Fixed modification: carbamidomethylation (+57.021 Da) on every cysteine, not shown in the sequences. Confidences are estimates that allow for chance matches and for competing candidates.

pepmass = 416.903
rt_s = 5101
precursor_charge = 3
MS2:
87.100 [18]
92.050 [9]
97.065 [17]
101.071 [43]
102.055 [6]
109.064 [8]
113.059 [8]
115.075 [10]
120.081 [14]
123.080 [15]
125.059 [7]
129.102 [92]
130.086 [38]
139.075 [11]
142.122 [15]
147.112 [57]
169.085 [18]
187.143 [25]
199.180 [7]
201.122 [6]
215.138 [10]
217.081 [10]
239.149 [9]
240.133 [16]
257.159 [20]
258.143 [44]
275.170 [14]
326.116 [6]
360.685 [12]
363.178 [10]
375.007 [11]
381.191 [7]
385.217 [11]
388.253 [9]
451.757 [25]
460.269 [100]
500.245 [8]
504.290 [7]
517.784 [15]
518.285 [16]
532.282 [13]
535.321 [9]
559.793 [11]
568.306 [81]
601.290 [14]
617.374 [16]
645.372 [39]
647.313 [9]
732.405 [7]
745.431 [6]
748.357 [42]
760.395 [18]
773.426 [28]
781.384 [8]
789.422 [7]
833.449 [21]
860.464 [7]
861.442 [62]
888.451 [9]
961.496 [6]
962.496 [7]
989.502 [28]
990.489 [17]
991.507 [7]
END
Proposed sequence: ITDIRDFLQK, probability 99%
Mods: none | Formula: C56H93N15O17 | Bond coverage: 7 of 9
Peaks accounted for:
460.269	y7^2+
129.102	y1-H2O
568.306	y9^2+
861.442	b7
147.112	y1
258.143	y2-NH3
101.071	Q immonium
130.086	y1-NH3
187.143	a2
451.757	y7-NH3^2+
833.449	a7
257.159	y2-H2O
518.285	y8^2+ isotope
517.784	y8^2+
275.170	y2
120.081	F immonium
532.282	internal IRDF
559.793	y9-NH3^2+
385.217	internal DIR
215.138	b2
217.081	internal TD
535.321	y4
388.253	y3
500.245	internal DIRD
789.422	y6-NH3

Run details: Metaproteomics of free-living bacterioplankton (0.2–3 µm) during a North Sea spring phytoplankton bloom, sampled at 7 am and 9 pm on three consecutive days to resolve semi-diurnal changes, plus single morning samples six days before and four days after to capture longer-term changes. Each filter was analysed in replicate by gel fractionation LC-MS/MS. Experimental condition: organism: bacterioplankton community (unclassified bacteria); material: seawater, 0.2-3 µm filter fraction (free-living bacteria); setting: coastal North Sea, 1 m depth, spring phytoplankton bloom; time: sampling day 7; time of day: 9 pm (late); fraction: gel slice 19. The proteins underwent trypsin digestion. Mass spectrometer Q Exactive, fragmentation HCD.